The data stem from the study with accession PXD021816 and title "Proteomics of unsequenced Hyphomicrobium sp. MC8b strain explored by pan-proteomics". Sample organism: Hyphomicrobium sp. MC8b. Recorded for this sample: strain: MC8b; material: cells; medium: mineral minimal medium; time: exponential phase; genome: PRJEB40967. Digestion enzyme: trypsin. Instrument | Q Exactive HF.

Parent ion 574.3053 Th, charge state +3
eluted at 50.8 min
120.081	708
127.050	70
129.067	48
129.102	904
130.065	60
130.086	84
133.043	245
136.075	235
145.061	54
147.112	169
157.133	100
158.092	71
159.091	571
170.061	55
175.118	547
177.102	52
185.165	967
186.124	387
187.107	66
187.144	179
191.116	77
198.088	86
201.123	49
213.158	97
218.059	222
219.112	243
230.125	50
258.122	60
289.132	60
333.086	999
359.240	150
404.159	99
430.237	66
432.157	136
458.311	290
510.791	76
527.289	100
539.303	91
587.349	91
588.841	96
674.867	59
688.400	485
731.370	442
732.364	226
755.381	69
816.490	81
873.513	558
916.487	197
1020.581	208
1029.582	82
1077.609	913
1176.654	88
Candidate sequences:
1. LVC[Carbamidomethyl]GDVGFGKTEVAIR: 50%
2. LVC[Carbamidomethyl]GDVGFGKTEVALR: 50%
Observed mass: 1719.894 Da
Marked peaks (top candidate): imm(F) at 120.081, imm(C(cam)) at 133.043, y1-NH3 at 158.092, y1 at 175.118, a2 at 185.165, int GK at 186.124, b2 at 213.158, int C[Carbamidomethyl]G at 218.059, int C[Carbamidomethyl]GD at 333.086, y3 at 359.240, int VC[Carbamidomethyl]GD at 432.157, y4 at 458.311, y9^2 at 510.791, y10^2 at 539.303, y5 at 587.349, y11^2 at 588.841, y13^2 at 674.867, y6 at 688.400, y7 at 816.490, y8 at 873.513, y9 at 1020.581, y10 at 1077.609, y11 at 1176.654